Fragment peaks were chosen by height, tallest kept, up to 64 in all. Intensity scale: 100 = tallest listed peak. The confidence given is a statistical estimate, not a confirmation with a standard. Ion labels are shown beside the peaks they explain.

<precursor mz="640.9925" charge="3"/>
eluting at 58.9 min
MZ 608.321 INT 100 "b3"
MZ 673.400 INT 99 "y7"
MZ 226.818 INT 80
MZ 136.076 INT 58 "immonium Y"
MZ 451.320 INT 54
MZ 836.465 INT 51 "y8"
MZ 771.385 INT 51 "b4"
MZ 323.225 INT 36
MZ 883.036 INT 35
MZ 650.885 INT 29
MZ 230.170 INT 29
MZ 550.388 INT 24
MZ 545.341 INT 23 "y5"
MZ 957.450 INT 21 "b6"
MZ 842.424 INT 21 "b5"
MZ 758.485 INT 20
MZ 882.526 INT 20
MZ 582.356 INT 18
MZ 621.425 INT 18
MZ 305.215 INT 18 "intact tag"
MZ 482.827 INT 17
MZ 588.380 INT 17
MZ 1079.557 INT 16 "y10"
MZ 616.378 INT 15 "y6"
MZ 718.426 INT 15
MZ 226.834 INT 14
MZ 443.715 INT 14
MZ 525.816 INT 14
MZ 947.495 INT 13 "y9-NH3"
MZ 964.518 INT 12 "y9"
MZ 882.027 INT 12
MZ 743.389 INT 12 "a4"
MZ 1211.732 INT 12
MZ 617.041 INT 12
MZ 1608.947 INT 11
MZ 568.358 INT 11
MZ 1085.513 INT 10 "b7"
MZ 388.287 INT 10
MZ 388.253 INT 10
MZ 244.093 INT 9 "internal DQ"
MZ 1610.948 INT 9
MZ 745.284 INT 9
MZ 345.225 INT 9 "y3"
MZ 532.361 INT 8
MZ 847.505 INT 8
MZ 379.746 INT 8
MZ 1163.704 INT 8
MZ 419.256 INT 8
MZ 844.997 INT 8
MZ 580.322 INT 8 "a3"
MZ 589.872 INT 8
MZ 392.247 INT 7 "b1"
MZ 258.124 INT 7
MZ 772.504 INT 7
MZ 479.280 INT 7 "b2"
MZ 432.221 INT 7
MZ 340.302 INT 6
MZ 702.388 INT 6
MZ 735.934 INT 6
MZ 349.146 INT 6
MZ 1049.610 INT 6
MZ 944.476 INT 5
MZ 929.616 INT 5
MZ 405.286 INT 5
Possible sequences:
1. (+304.21)-SSEYADQYGASIGIR: confident
Modifications: a TMTpro tag on the N-terminus
Molecular formula: C77[13C]7H130N20[15N]2O29
Calculated monoisotopic mass: 1919.9550 Da
Bond coverage: 11 of 14
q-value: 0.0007
Protein: Outer membrane protein beta-barrel domain-containing protein (Bd0387, Q6MQS3)
Position in protein: 185-199
Order not fixed by the main ion series: S11-I12, G13-R15

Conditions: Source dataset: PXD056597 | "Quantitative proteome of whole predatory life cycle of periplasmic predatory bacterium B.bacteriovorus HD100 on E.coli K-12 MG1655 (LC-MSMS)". The biological source of the sample is Bdellovibrio bacteriovorus HD100. Sample details: strain: HD100 and K-12 MG1655; material: cell pellet; genotype: wild type; medium: Ca/HEPES buffer. The proteins were cleaved with trypsin. Acquired on Orbitrap Fusion Lumos.